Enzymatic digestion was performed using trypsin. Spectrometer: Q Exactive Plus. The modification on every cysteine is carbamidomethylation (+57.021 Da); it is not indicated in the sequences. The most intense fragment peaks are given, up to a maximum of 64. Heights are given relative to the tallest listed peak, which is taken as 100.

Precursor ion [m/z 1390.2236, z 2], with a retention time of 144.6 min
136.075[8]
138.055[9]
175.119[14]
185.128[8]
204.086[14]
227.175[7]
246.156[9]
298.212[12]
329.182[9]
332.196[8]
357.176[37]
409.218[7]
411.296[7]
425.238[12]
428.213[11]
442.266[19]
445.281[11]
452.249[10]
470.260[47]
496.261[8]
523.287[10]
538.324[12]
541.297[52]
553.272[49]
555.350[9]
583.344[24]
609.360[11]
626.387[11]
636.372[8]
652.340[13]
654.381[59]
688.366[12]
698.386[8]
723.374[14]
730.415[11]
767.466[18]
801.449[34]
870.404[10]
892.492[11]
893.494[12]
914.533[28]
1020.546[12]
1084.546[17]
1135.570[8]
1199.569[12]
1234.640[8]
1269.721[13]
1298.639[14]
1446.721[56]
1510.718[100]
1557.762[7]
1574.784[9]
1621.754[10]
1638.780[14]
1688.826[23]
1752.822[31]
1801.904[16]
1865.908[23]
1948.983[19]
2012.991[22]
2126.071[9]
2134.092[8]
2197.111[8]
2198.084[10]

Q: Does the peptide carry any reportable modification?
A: Modified: yes (oxidation on M19).

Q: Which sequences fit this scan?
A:
  IAGDLIALFLNQPDVDTLM[+15.9949]AVGSYAR (confidence 99%)

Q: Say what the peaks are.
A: [(136.075, "immonium Y"), (175.119, "y1"), (185.128, "b2"), (227.175, "LI internal"), (246.156, "y2"), (298.212, "LIA internal"), (329.182, "a4"), (332.196, "ALF internal"), (357.176, "b4"), (409.218, "y3"), (411.296, "LIAL internal"), (442.266, "a5"), (445.281, "IALF internal"), (452.249, "b5-H2O"), (470.260, "b5"), (553.272, "y5"), (555.350, "a6"), (583.344, "b6"), (626.387, "a7"), (636.372, "b7-H2O"), (652.340, "y6"), (654.381, "b7"), (723.374, "y7"), (767.466, "b8"), (914.533, "b9"), (1020.546, "y10-CH4SO"), (1084.546, "y10"), (1135.570, "y11-CH4SO"), (1199.569, "y11"), (1234.640, "y12-CH4SO"), (1269.721, "b12"), (1298.639, "y12"), (1446.721, "y14-CH4SO"), (1510.718, "y14"), (1574.784, "y15-CH4SO"), (1621.754, "y15-NH3"), (1638.780, "y15"), (1688.826, "y16-CH4SO"), (1752.822, "y16"), (1801.904, "y17-CH4SO"), (1865.908, "y17"), (1948.983, "y18-CH4SO"), (2126.071, "y19"), (2197.111, "y20")]

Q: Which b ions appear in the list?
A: b2, b4, b5, b6, b7, b8, b9 and b12.

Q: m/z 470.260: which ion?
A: m/z 470.260 is labelled b5, which refers to the first 5 residues (IAGDL), charge 1+.